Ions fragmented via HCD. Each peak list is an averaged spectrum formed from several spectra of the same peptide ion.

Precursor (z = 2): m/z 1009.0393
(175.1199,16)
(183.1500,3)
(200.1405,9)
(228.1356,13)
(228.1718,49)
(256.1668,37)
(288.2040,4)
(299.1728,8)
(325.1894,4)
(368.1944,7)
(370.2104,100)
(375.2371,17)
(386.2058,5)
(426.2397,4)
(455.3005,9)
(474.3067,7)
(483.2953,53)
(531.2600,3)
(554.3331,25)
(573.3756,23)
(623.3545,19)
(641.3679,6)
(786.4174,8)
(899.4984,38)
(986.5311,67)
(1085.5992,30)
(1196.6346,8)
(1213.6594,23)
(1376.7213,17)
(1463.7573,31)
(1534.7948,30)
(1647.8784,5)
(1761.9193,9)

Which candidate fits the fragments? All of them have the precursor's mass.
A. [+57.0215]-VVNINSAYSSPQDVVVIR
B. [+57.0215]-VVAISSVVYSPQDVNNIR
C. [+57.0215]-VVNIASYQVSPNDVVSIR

Option C. Matched ions (b and y): 8 for A, 4 for B and 19 for C.

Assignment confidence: 99%
Explained peaks:
- y1+, 175.1199
- y2+, 288.2040
- y3+, 375.2371
- y4+, 474.3067
- y5+, 573.3756
- y8+, 899.4984
- y9+, 986.5311
- y10+, 1085.5992
- y11+, 1213.6594
- y12+, 1376.7213
- y13+, 1463.7573
- y14+, 1534.7948
- y15+, 1647.8784
- y16+, 1761.9193
- b2+, 256.1668
- b3+, 370.2104
- b4+, 483.2953
- b5+, 554.3331
- b6+, 641.3679
- y11-NH3+, 1196.6346
- b6-H2O+, 623.3545
- b7-H2O+, 786.4174
- a2+, 228.1718
- a4+, 455.3005
- int(NI-CO), 200.1405
- int(NI), 228.1356
- int(NIA), 299.1728
- int(NIAS), 386.2058